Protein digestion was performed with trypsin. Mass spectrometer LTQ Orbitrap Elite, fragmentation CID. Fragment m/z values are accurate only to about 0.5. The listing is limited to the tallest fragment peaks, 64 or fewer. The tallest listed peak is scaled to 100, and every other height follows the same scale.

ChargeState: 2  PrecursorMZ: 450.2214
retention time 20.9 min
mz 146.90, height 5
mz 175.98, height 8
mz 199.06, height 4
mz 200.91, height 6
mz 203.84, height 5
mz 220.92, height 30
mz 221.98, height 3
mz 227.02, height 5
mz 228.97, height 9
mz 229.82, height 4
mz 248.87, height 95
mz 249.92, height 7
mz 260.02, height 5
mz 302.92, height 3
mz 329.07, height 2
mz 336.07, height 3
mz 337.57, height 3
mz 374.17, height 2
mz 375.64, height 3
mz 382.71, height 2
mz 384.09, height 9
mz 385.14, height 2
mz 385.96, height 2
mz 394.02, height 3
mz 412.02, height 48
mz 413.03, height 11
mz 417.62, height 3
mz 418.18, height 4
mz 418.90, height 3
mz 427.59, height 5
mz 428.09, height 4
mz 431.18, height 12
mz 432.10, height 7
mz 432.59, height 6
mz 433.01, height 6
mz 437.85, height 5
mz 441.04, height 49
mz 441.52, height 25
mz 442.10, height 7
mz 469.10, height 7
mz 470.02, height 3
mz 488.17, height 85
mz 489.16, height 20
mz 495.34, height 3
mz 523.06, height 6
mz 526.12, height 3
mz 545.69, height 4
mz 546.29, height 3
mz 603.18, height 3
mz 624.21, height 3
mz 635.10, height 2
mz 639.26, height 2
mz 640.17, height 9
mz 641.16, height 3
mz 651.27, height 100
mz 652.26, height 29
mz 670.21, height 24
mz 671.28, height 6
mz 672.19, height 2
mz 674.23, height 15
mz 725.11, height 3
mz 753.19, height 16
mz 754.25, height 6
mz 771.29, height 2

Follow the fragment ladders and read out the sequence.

With m/z 450.2214 and charge 2+, the precursor has a neutral mass of 898.428 Da.

Start at 19.018 (water plus a proton) and follow the y series from the C-terminus:
y2 260.02: +241.00 = a gap consistent with K/Q + L/I
y3 374.17: +114.15 = N
y4 431.18: +57.01 = G
y5 488.17: +56.99 = G
y6 651.27: +163.10 = Y
Difference between MH+ and the last y ion: 248.17 = a gap consistent with F + T, or M(+15.99) + T

b series, reading in from the N-terminus, initial value a proton (1.007):
b2 248.87: +247.86 = a gap consistent with F + T, or M(+15.99) + T
b3 412.02: +163.15 = Y
b4 469.10: +57.08 = G
b5 526.12: +57.02 = G
b6 640.17: +114.05 = N
b7 753.19: +113.02 = L/I
Delta (MH+ - H2O - last b): 128.23 = K/Q

Combined: (247.86 Da)YGGNL(K/Q). These steps give only the mass of each gap. Any L could be I.

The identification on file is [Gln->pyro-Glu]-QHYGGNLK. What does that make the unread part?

- [Gln->pyro-Glu]-QH: calculated 248.091, observed 247.86
The whole peptide comes to 898.430 Da, against 898.428 measured.

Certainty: 0.99
Fragment matches: 651.27 (y6) | 248.87 (b2) | 488.17 (y5) | 441.04 (prec-18^2) | 412.02 (b3) | 220.92 (a2) | 652.26 (y6 isotope) | 489.16 (y5 isotope) | 753.19 (b7) | 431.18 (y4) | 413.03 (b3 isotope) | 384.09 (a3) | 640.17 (b6) | 469.10 (b4) | 754.25 (b7 isotope) | 260.02 (y2) | 394.02 (b3-18) | 641.16 (b6 isotope) | 526.12 (b5) | 470.02 (b4 isotope) | 771.29 (y7-17) | 374.17 (y3)